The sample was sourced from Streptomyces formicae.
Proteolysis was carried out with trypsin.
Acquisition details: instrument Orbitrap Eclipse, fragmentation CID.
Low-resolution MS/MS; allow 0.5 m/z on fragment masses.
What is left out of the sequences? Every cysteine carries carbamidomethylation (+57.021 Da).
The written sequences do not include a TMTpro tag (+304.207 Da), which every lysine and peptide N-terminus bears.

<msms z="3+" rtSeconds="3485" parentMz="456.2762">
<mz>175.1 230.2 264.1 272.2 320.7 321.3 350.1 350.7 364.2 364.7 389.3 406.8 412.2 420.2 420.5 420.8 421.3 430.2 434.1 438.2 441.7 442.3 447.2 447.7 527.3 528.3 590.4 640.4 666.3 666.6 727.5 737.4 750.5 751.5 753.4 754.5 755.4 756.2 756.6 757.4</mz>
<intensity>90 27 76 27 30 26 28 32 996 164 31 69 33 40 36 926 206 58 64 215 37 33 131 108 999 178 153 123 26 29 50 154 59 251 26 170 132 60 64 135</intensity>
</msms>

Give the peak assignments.
m/z 175.1: y1 +R
m/z 272.2: y2 +P
m/z 430.2: y4 +SA
m/z 527.3: y5 +P
m/z 640.4: y6 +L
m/z 320.7: y6++
m/z 389.3: y7++ +H
m/z 590.4: b3 +LTA
m/z 727.5: b4 +H
m/z 364.2: b4++
m/z 420.8: b5++ +L
m/z 528.3: y5 isotope

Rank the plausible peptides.
LTAHLPSAPR
Certainty: almost certain

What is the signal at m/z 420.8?
The peak at m/z 420.8 is the ion b5++, which here means the first 5 residues (LTAHL), charge 2+.

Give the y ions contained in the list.
y1, y2, y4, y5, y6 and y7.

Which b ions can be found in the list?
b3, b4 and b5.